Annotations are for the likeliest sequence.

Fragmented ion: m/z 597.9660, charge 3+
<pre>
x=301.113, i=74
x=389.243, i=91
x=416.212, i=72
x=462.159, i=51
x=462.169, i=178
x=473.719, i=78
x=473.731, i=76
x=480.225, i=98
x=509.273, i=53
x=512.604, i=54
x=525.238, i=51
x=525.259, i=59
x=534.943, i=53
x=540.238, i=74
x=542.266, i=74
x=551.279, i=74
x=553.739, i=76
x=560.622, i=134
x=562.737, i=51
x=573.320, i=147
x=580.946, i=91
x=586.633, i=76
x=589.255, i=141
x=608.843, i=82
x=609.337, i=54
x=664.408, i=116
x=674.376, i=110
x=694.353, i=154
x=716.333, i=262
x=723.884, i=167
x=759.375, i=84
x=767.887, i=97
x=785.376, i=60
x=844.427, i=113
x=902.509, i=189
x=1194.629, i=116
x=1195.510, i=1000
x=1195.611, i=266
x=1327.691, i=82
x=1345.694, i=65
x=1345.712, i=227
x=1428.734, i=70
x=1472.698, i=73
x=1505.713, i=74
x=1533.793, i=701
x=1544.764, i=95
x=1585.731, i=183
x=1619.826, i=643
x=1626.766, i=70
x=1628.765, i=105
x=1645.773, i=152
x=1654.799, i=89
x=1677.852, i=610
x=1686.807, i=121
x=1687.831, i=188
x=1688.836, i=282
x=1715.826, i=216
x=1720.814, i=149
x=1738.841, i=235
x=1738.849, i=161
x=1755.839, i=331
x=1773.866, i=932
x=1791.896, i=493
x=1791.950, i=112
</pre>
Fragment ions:
y3	389.243
y5	664.408
y7	902.509
y8++	509.273
y9++	573.320
y10++	608.843
y11	1345.712
y12++	723.884
y13	1533.793
y15	1677.852
b15	1645.773
y11-H2O	1327.691
y12-H2O	1428.734
b15-NH3	1628.765
prec	1791.896
int AKDT	416.212
ID: NGSSTEAKDTHKFIEK (secure, 99%)
PTMs: none
Molecular formula: C76H122N22O28
Theoretical neutral mass: 1790.8799 Da
Mass error: -2.1 ppm
Explained intensity: 30%
Cleavages seen: 11 of 15
Species: Chryseobacterium nematophagum
Residues whose order the peaks leave open: G2-S3, T10-H11, K12-F13, I14-E15

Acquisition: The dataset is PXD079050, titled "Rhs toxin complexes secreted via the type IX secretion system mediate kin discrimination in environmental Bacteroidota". The material is from Chryseobacterium nematophagum. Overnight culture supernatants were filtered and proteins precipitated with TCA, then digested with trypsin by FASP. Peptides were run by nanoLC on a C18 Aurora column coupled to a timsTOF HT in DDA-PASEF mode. Experimental condition: material: culture supernatant (secreted proteins); genotype: wild type; time: overnight culture; extract: TCA precipitation. Protein digestion was performed with trypsin. The instrument used was timsTOF HT.